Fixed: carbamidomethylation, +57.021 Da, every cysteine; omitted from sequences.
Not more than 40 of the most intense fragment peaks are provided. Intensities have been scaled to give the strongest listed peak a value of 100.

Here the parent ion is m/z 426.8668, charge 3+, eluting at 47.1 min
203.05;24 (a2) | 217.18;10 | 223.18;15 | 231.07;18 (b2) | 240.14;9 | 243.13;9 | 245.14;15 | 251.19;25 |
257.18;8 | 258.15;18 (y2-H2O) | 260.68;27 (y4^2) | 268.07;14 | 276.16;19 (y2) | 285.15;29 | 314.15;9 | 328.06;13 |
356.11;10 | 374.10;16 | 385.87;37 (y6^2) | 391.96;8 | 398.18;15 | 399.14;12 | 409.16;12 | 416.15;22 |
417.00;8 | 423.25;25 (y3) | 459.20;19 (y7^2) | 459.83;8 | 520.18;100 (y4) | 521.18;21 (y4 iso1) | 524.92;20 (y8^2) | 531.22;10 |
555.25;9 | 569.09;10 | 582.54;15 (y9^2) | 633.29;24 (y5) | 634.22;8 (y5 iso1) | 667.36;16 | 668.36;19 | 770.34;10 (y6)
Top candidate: DDMFHIPFEK
Confidence in the match: 99%
Molecular formula: C59H83N13O17S | Monoisotopic mass: 1277.5751 Da | Explained intensity: 54% | Backbone bonds with an ion: 8 of 9 | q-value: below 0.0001 | Source protein: Putative toxin YopC (yopC, O31935) | Position in protein: 201-210 | Protein's organism: Bacillus subtilis | Order not shown by the fragments: E9-K10

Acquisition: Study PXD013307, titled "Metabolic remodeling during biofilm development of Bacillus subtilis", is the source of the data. The origin of the sample is Bacillus subtilis subsp. subtilis NCIB 3610 = ATCC 6051 = DSM 10. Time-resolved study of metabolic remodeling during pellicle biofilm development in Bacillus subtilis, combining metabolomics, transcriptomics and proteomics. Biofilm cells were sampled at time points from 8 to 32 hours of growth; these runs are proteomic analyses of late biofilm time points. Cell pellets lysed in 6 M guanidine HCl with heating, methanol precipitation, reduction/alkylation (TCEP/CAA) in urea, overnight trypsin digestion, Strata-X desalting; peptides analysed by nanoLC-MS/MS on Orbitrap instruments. The proteins had been digested by trypsin. Note that fragmentation was by HCD. The fragment scans are low resolution (about ±0.5 m/z).